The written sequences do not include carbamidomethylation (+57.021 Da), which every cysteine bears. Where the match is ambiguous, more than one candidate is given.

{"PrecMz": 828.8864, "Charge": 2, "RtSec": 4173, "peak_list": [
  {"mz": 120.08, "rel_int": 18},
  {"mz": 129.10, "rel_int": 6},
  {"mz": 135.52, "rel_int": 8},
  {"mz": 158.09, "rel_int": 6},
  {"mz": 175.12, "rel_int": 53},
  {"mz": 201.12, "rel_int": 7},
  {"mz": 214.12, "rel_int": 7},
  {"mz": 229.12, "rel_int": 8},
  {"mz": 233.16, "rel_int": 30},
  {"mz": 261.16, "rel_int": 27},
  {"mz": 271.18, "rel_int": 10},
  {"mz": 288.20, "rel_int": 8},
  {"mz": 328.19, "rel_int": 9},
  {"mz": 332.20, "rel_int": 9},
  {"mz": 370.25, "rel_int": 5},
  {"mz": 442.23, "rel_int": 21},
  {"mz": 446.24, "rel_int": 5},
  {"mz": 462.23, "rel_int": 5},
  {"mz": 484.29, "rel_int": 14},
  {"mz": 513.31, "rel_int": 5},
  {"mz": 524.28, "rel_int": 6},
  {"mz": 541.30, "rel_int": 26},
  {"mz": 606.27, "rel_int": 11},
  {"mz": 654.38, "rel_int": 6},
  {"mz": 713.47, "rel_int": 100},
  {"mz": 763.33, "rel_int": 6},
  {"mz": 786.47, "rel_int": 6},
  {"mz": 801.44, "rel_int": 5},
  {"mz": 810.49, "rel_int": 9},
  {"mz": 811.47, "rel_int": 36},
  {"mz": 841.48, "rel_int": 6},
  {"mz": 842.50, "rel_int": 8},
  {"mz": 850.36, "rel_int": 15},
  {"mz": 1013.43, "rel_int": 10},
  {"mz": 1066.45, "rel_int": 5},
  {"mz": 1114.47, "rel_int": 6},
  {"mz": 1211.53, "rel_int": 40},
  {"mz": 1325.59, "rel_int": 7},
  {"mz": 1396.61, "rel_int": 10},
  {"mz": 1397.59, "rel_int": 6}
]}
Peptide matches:
* FLANPTYSWDNSNK (99%)
Monoisotopic mass: 1655.7580 Da
Mass error: +0.2 ppm
Backbone bonds with an ion: 9 of 13
Residues the ladder does not order: F1-L2, W9-D10, N11-S12, N13-K14
Annotation: {"1211.53": "y10", "233.16": "a2", "261.16": "b2", "120.08": "F immonium", "850.36": "y7", "606.27": "y10++", "1013.43": "y8", "1396.61": "b12", "332.20": "b3", "1325.59": "y11", "129.10": "y1-H2O", "763.33": "y6", "1114.47": "y9", "462.23": "y4", "446.24": "b4"}

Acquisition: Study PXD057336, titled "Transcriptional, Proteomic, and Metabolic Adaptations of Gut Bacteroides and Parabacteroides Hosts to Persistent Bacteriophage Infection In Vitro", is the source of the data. Protein cleavage by trypsin. Peptides were fragmented with HCD and the spectra were recorded on Orbitrap Exploris 480.